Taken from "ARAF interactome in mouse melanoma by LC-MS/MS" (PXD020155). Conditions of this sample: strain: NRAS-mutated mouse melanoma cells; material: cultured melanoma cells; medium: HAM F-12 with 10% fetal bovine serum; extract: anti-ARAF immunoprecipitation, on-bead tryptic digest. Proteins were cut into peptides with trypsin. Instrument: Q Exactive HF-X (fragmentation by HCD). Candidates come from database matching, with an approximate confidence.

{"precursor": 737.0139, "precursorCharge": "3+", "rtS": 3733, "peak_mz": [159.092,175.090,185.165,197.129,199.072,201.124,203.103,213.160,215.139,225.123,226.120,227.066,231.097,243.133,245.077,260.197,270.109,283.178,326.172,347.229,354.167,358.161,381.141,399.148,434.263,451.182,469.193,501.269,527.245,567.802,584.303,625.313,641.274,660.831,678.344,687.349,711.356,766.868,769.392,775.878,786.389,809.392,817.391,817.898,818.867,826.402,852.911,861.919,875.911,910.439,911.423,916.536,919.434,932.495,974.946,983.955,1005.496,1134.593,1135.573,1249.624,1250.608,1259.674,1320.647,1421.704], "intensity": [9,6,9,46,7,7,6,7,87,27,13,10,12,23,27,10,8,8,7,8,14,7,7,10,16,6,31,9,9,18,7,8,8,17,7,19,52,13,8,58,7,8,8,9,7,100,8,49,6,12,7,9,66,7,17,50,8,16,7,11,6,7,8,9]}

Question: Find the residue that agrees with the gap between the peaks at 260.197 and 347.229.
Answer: The distance between the peaks is 87.032, which fits the residue mass of serine (S), 87.032.

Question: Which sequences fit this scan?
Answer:
1. ELEDATETADAMNREVSSLK 0.99

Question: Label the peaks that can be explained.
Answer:
201.124: int. SL
203.103: int. TE-28
215.139: a(2)
225.123: b(2)-18
227.066: int. ED-18
231.097: int. TE
243.133: b(2)
245.077: int. ED
260.197: y(2)
347.229: y(3)
354.167: b(3)-18
358.161: int. LED
434.263: y(4)
469.193: b(4)-18
567.802: y(10)^2
625.313: y(11)^2
641.274: b(6)-18
660.831: y(12)^2
711.356: y(13)^2
766.868: y(14)-18^2
775.878: y(14)^2
817.391: y(15)-18^2
817.898: y(15)-18^2+i
826.402: y(15)^2
852.911: y(16)-18^2
861.919: y(16)^2
919.434: y(17)^2
974.946: y(18)-18^2
983.955: y(18)^2
1134.593: y(10)
1249.624: y(11)
1320.647: y(12)
1421.704: y(13)

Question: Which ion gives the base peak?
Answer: The ion y(15)^2 gives the peak at m/z 826.402; it corresponds to the last 15 residues (TETADAMNREVSSLK), charge 2+.

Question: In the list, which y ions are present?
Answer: y2, y3, y4, y10, y11, y12, y13, y14, y15, y16, y17 and y18.